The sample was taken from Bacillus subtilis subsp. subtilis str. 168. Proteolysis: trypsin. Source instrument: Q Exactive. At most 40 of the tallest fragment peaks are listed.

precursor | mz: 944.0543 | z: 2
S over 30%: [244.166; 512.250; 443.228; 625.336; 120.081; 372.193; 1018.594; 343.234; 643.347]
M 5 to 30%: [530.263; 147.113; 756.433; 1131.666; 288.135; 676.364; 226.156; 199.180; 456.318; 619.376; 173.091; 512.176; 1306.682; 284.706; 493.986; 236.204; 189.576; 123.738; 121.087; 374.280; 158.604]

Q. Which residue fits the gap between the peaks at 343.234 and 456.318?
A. It works out to 113.084, which fits leucine or isoleucine (L/I) (residue mass 113.084).

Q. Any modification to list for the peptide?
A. Yes, the peptide bears cyclisation to pyroglutamate on the N-terminus.

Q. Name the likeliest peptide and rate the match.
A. {"[Gln->pyro-Glu]-QIFASLLLGQTLYIVPK": "99%"}

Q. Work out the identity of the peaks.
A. immonium F at 120.081; immonium F 13C at 121.087; y1 at 147.113; y2-H2O at 226.156; y2 at 244.166; y3 at 343.234; b3 at 372.193; b4 at 443.228; y4 at 456.318; b5-H2O at 512.250; b5 at 530.263; y5 at 619.376; b6-H2O at 625.336; b6 at 643.347; b7 at 756.433; y9 at 1018.594; y10 at 1131.666

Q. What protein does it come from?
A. Surfactin synthase subunit 1 (srfAA, P27206), residues 659 to 675.